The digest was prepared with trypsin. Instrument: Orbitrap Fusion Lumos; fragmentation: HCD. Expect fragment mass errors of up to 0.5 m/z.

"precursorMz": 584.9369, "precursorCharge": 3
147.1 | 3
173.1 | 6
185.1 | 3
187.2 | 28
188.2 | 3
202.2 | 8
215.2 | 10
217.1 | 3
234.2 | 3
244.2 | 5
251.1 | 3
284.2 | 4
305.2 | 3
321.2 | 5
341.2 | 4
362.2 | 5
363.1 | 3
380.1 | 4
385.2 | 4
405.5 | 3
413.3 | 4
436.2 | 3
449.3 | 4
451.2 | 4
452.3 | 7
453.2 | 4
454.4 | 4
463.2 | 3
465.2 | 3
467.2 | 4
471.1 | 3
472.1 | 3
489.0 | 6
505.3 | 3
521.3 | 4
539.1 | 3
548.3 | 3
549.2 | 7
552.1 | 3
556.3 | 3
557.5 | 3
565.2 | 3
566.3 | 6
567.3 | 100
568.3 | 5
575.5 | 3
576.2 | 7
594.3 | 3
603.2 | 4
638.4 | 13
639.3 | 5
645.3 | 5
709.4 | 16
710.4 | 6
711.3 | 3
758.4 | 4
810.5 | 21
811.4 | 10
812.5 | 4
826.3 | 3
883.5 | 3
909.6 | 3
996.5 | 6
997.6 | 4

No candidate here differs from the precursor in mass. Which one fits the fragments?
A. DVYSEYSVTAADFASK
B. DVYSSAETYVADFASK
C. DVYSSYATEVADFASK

The answer is A. For the b and y ions, the match counts are 15 for A, 11 for B and 10 for C.

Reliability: very high, 99%
Labelled peaks:
147.1: y1
234.2: y2
305.2: y3
452.3: y4
567.3: y5
638.4: y6
709.4: y7
810.5: y8
909.6: y9
996.5: y10
215.2: b2
465.2: b4
594.3: b5
217.1: y2-NH3
826.3: b7-H2O
187.2: a2
568.3: y5 13C
639.3: y6 13C
710.4: y7 13C
811.4: y8 13C
997.6: y10 13C